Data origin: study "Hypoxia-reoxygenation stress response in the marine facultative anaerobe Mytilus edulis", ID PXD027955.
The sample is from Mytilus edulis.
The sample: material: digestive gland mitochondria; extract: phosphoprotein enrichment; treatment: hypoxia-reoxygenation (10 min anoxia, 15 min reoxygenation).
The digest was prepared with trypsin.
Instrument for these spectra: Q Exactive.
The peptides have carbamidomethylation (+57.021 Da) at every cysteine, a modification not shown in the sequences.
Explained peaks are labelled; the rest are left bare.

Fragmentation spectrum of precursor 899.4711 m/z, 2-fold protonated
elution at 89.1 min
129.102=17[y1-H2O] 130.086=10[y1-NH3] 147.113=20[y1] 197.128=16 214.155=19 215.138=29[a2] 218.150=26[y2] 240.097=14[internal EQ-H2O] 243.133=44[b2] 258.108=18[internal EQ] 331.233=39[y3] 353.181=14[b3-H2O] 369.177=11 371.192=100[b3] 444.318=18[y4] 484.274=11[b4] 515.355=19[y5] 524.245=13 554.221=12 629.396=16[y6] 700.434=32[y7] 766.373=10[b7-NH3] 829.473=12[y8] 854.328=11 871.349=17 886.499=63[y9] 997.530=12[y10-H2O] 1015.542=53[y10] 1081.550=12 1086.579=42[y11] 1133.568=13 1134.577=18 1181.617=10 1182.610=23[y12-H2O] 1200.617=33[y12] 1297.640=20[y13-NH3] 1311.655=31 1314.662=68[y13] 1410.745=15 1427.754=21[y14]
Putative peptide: LEQINNAEGEANAILAK, 0.99
Modifications: none
Theoretical neutral mass: 1796.9268 Da
Error: +0.4 ppm
Intensity explained: 80%
Bonds covered: 15 of 16
Precursor neutral mass: 1796.928 Da
Order taken from the database: L1-E2